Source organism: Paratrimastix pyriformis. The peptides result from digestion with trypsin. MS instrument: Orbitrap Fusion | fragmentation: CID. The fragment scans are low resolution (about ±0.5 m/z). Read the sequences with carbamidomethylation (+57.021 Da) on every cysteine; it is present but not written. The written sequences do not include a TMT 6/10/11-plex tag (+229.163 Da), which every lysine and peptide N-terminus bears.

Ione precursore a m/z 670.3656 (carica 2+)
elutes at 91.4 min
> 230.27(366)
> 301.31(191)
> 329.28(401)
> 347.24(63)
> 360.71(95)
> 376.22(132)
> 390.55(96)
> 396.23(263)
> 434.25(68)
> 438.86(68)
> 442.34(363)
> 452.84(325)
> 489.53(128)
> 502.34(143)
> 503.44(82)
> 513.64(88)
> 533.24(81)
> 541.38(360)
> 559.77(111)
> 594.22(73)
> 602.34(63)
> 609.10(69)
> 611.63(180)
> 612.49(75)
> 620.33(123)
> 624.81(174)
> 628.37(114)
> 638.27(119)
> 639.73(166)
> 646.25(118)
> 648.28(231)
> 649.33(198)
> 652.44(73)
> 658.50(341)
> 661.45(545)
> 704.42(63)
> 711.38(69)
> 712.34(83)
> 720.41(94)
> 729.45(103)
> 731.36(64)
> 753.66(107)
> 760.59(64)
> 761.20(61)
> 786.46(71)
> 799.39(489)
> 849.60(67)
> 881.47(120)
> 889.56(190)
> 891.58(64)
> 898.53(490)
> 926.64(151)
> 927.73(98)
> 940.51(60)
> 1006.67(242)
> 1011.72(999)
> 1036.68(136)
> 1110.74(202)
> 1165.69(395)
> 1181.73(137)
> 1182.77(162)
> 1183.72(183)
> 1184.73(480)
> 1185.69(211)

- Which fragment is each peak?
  [(712.34, "y5"), (799.39, "y6 +S"), (898.53, "y7 +V"), (1011.72, "y8 +L"), (329.28, "b1 +V"), (442.34, "b2 +L"), (541.38, "b3 +V"), (628.37, "b4 +S"), (729.45, "b5 +T"), (889.56, "b6 +C"), (1036.68, "b7 +F"), (1165.69, "b8 +E"), (434.25, "y3-NH3"), (594.22, "y4-NH3"), (881.47, "y7-NH3"), (711.38, "b5-H2O"), (301.31, "a1"), (661.45, "parent-H2O^2")]

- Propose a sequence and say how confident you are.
    VLVSTCFER (99%)

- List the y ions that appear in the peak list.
  y5, y6, y7 and y8.

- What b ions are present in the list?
  b1, b2, b3, b4, b5, b6, b7 and b8.

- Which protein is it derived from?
  Coatomer subunit delta (PAPYR_2526, A0ABQ8UPJ9), residues 15 to 23.